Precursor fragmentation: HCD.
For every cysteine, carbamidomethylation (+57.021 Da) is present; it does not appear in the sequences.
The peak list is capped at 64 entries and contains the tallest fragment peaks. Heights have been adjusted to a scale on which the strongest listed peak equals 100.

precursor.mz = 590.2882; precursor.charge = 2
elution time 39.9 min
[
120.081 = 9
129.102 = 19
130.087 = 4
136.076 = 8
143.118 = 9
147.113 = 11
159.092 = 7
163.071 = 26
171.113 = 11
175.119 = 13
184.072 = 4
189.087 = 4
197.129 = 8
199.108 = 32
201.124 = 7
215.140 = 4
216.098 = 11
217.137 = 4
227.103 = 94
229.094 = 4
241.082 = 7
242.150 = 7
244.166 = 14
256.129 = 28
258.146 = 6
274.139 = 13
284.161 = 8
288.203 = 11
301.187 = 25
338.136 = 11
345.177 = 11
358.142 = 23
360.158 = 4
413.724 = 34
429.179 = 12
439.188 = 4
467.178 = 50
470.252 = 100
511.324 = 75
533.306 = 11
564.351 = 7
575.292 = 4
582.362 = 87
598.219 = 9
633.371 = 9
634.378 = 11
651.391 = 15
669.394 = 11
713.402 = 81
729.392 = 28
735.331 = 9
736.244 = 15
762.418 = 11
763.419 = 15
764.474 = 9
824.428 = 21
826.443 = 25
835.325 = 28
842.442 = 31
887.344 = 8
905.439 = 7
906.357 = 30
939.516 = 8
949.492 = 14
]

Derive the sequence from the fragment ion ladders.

The precursor m/z of 590.2882 at charge 2+ translates to a neutral mass of 1178.562 Da.

y series from the C-terminal end, starting value H2O + H+ (19.018):
y1 147.113: +128.095 = K
y2 244.166: +97.053 = P
y3 301.187: +57.021 = G
y5 511.324: +210.137 = a gap, perhaps L/I + P
y6 582.362: +71.038 = A
y7 713.402: +131.040 = M
y8 842.442: +129.040 = E
Delta mass, final y ion to intact peptide (MH+): 337.13 = a gap of unknown composition

Here is the b series, read from the N-terminus and starting from a proton (1.007):
b(n) 241.082: +240.075 = a gap of unknown composition
b(n) 338.136: +97.054 = P
b(n) 467.178: +129.042 = E
b(n) 598.219: +131.041 = M

That gives [gap 240.075]PEMA[gap 210.137]GPK; these steps do not settle the rest.

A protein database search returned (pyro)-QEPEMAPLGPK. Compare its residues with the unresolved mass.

240.075 Da is (pyro)-QE, whose residues add up to 240.075.
210.137 Da is PL, whose residues add up to 210.137.
Its calculated mass is 1178.564 Da, and the precursor gives 1178.562.

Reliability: 99%
Assignments:
129.10	y1-H2O
130.09	y1-NH3
143.12	internal-LG-CO
147.11	y1
171.11	internal-LG
199.11	internal-EP-CO
227.10	internal-EP
241.08	b2
244.17	y2
284.16	y3-NH3
301.19	y3
338.14	b3
358.14	internal-PEM
429.18	internal-PEMA
467.18	b4
470.25	y9^2+
511.32	y5
582.36	y6
598.22	b5
713.40	y7
824.43	y8-H2O
842.44	y8